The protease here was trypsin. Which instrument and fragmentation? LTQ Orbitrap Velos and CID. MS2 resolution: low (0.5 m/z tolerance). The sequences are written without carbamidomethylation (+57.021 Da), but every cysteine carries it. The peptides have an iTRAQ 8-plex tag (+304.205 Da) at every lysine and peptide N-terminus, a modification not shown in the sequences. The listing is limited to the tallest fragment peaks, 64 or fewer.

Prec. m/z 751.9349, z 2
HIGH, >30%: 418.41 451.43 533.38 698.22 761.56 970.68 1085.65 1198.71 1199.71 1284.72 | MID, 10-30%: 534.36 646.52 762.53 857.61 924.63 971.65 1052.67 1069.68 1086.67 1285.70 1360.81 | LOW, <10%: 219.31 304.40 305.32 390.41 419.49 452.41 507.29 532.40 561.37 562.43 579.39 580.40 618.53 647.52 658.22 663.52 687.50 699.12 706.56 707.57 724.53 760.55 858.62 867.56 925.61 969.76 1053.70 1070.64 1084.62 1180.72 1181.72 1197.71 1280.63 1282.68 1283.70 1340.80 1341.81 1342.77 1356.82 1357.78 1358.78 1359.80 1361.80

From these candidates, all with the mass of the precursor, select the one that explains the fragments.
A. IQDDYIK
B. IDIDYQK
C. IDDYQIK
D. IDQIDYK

Choice B, IDIDYQK.

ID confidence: secure
What each peak is:
a1	390.41
b1	418.41
b1 iso1	419.49
y1	451.43
y1 iso1	452.41
b2	533.38
b2 iso1	534.36
y2-H2O	561.37
y2-NH3	562.43
y2	579.39
a3	618.53
b3	646.52
b3 iso1	647.52
y3-H2O	724.53
b4	761.56
b4 iso1	762.53
y4	857.61
y4 iso1	858.62
b5	924.63
b5 iso1	925.61
y5	970.68
y5 iso1	971.65
b6	1052.67
b6 iso1	1053.70
y6	1085.65
y6 iso1	1086.67